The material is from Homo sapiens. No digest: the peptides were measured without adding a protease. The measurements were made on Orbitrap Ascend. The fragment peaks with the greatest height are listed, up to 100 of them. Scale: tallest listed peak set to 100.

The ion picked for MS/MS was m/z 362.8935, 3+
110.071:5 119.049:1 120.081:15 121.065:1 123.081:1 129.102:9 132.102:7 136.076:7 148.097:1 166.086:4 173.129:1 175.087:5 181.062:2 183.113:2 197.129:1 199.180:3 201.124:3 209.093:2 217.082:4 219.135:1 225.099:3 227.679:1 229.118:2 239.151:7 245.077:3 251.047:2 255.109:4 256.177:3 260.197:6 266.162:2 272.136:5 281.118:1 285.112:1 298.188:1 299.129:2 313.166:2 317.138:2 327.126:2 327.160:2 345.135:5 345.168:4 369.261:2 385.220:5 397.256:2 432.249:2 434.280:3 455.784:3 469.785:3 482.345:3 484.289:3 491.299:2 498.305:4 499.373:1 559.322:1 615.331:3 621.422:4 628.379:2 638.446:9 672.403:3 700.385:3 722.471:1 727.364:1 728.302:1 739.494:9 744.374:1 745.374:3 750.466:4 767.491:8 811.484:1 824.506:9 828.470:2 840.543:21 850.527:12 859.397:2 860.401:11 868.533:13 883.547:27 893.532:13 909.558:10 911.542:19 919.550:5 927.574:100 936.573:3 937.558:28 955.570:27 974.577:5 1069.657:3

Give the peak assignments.
y1 +L: 132.10
y2 +S: 219.14
b2 +VR: 256.18
b3 +L: 369.26
b4 +L: 482.35
b5 +R: 638.45
b6 +E: 767.49
b7 +T: 868.53
b8 +S: 955.57
y2-H2O: 201.12
b2-NH3: 239.15
b2-NH3²⁺: 120.08
b5-NH3: 621.42
b6-NH3: 750.47
b7-H2O: 850.53
b8-H2O: 937.56
a6: 739.49
a7: 840.54
a8: 927.57

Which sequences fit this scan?
VRLLRETSL (99%)

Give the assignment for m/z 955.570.
m/z 955.570 is b8: the first 8 residues (VRLLRETS), charge 1+.

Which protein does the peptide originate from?
Coiled-coil alpha-helical rod protein 1 (CCHCR1, Q8TD31), residues 108 to 116.